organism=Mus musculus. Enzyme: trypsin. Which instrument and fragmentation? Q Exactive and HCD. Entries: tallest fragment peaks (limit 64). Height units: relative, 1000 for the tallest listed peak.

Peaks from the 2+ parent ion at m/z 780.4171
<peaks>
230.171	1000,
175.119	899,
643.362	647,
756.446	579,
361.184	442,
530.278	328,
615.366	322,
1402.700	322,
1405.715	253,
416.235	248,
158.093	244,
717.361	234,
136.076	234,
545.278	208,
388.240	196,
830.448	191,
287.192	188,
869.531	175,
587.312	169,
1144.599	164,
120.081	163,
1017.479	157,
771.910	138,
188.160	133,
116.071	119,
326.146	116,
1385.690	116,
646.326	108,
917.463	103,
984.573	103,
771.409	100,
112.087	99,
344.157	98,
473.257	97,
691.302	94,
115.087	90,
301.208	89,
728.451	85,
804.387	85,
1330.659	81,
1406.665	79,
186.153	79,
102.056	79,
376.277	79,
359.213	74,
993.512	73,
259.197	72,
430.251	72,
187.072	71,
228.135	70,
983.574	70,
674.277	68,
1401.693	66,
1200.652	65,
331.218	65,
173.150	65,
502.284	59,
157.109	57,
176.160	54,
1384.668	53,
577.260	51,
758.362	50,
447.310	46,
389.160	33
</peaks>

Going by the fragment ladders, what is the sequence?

With a charge of 2+, the precursor at m/z 780.4171 amounts to 1558.820 Da as a neutral molecule.

For the y series, read from the C-terminus and start from water plus a proton (19.018):
y1 175.119: +156.101 = R
y? 361.184: +186.065 = a gap, perhaps W, or A + D, or E + G
y? 577.260: +216.076 = a gap, perhaps D + T, or E + S
y? 691.302: +114.042 = N
y? 804.387: +113.085 = L/I
y? 917.463: +113.076 = L/I
y? 1144.599: +227.136 = a gap, perhaps A + R, or L/I + N, or Q + V
Last y -> MH+ (whole peptide): 415.23 = a gap, perhaps W, or A + D, or E + G, after taking off the terminal +229.16

The b ladder begins at 1.007 (a proton) and is read from the N-terminus:
b1 287.192: +286.185 = G with the terminal +229.16
b2 416.235: +129.043 = E
b3 473.257: +57.022 = G
b4 530.278: +57.021 = G
b5 643.362: +113.084 = L/I
b6 756.446: +113.084 = L/I
b7 869.531: +113.085 = L/I
b8 983.574: +114.043 = N

The steps fix [TMT6plex]-GEGGLLLN<216.076><186.065>R, where a mass stands for residues that they leave open. I and L are not distinguished.

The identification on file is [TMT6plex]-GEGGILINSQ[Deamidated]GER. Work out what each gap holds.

The gap of 216.076 is SQ[Deamidated], calculated 216.075.
The gap of 186.065 is GE, calculated 186.064.
Its calculated mass is 1558.815 Da, and the precursor gives 1558.820.

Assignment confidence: secure
Peak assignments: 102.056: imm E, 112.087: imm R-NH3, 157.109: y1-H2O, 158.093: y1-NH3, 175.119: y1, 187.072: internal EG, 228.135: internal IN, 230.171: intact tag, 259.197: a1, 287.192: b1, 344.157: y3-NH3, 361.184: y3, 388.240: a2, 416.235: b2, 473.257: b3, 502.284: a4, 530.278: b4, 577.260: y5, 615.366: a5, 643.362: b5, 674.277: y6-NH3, 691.302: y6, 728.451: a6, 756.446: b6, 771.409: prec-H2O(2+), 771.910: prec-NH3(2+), 804.387: y7, 869.531: b7, 917.463: y8, 983.574: b8, 1144.599: y11